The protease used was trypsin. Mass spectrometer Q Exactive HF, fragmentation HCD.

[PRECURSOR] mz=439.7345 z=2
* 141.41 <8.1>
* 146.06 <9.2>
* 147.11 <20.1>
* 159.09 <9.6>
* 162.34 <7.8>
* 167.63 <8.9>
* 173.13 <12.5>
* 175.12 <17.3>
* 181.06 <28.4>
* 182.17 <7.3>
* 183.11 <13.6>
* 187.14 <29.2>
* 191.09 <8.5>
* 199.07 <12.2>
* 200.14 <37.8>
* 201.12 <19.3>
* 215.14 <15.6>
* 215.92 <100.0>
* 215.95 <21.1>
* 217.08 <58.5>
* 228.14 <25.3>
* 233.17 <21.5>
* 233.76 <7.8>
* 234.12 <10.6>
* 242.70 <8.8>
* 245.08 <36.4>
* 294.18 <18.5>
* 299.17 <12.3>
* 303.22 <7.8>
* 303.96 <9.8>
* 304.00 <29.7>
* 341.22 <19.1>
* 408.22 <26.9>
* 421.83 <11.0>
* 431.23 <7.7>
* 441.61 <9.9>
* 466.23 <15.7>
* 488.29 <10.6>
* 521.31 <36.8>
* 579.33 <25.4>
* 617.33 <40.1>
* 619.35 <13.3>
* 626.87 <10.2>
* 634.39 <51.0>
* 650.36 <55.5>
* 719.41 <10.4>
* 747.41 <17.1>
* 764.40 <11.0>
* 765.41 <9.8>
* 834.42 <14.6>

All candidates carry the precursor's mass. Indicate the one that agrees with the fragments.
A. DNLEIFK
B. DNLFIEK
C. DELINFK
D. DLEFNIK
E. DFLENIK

Choice C, DELINFK. b and y ions matched: 2 for A, 1 for B, 6 for C, 3 for D and 1 for E.

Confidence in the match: 0.99
Labelled peaks: a2 (217.08), y5 (634.39), y4 (521.31), b2 (245.08), y3 (408.22), y1 (147.11), internal-LIN (341.22), y2 (294.18), internal-LINF (488.29)